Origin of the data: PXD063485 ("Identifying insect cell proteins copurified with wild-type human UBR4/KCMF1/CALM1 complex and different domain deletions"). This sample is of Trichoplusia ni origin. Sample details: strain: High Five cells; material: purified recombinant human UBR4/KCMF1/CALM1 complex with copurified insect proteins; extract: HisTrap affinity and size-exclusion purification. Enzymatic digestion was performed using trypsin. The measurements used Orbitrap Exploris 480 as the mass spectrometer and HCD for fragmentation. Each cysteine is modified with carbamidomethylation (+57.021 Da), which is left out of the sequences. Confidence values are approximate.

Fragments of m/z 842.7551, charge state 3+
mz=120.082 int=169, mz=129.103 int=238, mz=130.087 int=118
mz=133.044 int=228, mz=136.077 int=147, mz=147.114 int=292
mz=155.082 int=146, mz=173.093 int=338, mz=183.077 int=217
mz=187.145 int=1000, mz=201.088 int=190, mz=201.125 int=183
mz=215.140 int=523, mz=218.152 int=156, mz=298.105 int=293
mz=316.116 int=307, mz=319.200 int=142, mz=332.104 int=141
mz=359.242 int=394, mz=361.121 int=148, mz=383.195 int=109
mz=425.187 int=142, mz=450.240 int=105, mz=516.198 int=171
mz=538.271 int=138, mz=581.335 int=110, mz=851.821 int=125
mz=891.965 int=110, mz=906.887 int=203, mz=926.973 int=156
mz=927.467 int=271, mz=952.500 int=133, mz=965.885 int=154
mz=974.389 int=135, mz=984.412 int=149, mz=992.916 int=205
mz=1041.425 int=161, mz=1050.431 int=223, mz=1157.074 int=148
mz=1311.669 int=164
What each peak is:
ion	m/z
y(1)	147.11
y(5)	581.34
y(13)	1311.67
y(18) 2+	926.97
b(2)	215.14
y(1)-H2O	129.10
y(1)-NH3	130.09
y(7)-H2O 2+	383.20
a(2)	187.15
int. ADE-H2O	298.11
int. ADE	316.12
int. AEC	361.12
immonium C(cam)	133.04
immonium Y	136.08
y(18) 2+ isotope	927.47
Best candidate: TIAECVADELINAAKGSSN[+0.9840]SYAIK
Posterior probability: 30%
Could also be: TIAECVADELIN[+0.9840]AAKGSSNSYAIK (confidence 25%)
Measured neutral mass: 2525.243 Da